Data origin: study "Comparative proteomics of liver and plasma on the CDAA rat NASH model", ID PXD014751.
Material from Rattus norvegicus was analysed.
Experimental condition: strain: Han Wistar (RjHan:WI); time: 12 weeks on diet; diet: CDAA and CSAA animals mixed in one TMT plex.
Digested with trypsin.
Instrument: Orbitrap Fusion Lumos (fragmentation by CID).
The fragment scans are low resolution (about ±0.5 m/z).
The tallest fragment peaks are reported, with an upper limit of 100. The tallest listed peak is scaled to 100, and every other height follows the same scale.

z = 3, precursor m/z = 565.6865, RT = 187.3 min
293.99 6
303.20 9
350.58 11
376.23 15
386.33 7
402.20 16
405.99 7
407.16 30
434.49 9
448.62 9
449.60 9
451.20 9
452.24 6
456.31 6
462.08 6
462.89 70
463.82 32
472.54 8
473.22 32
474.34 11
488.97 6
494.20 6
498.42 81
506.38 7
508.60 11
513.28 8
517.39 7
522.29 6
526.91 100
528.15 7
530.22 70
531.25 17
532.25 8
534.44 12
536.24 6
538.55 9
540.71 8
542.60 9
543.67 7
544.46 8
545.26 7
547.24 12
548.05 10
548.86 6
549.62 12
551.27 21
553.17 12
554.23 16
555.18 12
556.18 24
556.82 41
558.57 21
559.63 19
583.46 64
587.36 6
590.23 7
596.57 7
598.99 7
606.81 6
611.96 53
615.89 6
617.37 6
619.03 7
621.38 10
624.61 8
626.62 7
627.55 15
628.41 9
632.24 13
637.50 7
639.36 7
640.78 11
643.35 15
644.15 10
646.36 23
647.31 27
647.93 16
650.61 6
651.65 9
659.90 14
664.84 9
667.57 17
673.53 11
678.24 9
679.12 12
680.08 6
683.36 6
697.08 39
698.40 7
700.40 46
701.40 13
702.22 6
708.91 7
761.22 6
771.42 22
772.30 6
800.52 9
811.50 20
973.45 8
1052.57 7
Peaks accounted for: 303.20: y(2) | 402.20: y(3) | 473.22: y(4) | 530.22: y(5) | 643.35: y(6) | 700.40: y(7) | 771.42: y(8) | 386.33: y(8)^2+ | 627.55: y(14)^2+ | 811.50: b(7) | 462.89: b(8)^2+ | 498.42: b(9)^2+ | 1052.57: b(10) | 526.91: b(10)^2+ | 583.46: b(11)^2+ | 611.96: b(12)^2+ | 647.31: b(13)^2+ | 697.08: b(14)^2+ | 683.36: y(7)-NH3 | 474.34: y(4) 13C | 531.25: y(5) 13C | 701.40: y(7) 13C | 772.30: y(8) 13C
Best match: [TMT6plex]-VLVVGGGIAGLGAVQR 99%
Modified residues: a TMT 6/10/11-plex tag on the N-terminus | Theoretical neutral mass: 1694.0406 Da | Explained intensity: 48% | Cleavages seen: 9 of 15 | From protein: Polyamine oxidase (Paox, A0A8I6AEP5) | Residues: 69-84 | Residues whose order the peaks leave open: V1-L2, V3-G7, Q15-R16